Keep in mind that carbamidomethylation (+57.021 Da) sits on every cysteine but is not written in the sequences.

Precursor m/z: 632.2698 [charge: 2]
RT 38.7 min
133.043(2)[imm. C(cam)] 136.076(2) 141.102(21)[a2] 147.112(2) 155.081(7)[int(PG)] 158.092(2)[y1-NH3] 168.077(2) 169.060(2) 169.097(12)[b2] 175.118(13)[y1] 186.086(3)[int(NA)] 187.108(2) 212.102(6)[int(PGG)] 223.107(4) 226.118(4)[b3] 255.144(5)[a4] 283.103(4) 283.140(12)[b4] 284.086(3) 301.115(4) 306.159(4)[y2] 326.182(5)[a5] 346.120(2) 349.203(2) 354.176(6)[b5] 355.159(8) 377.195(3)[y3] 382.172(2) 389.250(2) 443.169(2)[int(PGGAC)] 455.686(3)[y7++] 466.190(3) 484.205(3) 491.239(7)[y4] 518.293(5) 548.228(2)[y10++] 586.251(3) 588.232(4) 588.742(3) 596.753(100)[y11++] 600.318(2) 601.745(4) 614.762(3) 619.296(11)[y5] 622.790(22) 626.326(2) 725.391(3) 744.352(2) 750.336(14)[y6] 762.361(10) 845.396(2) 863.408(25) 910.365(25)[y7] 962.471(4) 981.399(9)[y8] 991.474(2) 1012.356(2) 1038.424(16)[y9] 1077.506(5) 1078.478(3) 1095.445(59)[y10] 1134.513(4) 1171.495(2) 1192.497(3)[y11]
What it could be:
* APGGACMQNAMR, probability 99%
Monoisotopic mass: 1262.5318 Da | Error: -5.4 ppm | Intensity explained: 69% | Bond coverage: 11 of 11 | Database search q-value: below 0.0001 | Measured neutral mass: 1262.525 Da

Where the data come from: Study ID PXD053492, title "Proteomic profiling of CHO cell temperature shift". This one is from Cricetulus griseus. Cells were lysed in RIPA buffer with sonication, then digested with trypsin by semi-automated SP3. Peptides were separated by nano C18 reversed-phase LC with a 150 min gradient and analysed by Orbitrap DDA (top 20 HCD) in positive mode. Recorded for this sample: strain: CHO-K1 (monoclonal antibody producing); material: cells; medium: SFM-II; treatment: temperature shift to 31 °C. The protease used was trypsin. The mass spectrometer used was Orbitrap Eclipse, with HCD as the fragmentation method.